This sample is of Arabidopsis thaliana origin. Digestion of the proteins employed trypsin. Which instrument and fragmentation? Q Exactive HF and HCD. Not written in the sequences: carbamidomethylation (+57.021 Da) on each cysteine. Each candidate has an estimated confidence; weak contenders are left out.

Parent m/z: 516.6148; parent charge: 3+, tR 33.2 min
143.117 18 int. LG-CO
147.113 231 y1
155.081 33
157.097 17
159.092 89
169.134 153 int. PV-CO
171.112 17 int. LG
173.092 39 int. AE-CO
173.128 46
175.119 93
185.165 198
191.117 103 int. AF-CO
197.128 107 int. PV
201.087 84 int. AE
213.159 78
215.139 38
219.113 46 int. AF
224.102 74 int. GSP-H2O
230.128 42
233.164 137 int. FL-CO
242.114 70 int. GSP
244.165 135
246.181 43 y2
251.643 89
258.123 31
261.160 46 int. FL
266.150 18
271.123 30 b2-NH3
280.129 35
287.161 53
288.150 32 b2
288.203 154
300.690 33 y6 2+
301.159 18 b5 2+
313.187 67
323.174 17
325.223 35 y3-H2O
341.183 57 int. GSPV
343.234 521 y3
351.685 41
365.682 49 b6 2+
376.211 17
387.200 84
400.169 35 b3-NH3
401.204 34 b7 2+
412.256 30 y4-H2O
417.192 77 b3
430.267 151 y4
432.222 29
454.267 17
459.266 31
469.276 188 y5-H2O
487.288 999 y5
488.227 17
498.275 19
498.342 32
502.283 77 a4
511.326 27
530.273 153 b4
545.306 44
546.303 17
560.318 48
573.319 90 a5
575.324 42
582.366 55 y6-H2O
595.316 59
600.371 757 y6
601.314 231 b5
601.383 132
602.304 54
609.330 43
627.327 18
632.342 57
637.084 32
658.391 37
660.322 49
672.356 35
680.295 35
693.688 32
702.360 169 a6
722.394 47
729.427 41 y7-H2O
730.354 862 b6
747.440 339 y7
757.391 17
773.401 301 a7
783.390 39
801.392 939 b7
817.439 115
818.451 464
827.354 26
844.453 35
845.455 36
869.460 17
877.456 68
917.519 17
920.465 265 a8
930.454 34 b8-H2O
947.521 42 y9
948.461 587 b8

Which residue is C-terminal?
Lysine (K)

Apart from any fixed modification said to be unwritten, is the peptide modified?
No, none to report.

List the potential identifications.
MREIAEAFLGSPVK [99%]

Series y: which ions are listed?
y1, y2, y3, y4, y5, y6, y7 and y9.

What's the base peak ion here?
Ion y5 is the peak at m/z 487.288: the last 5 residues (GSPVK), charge 1+.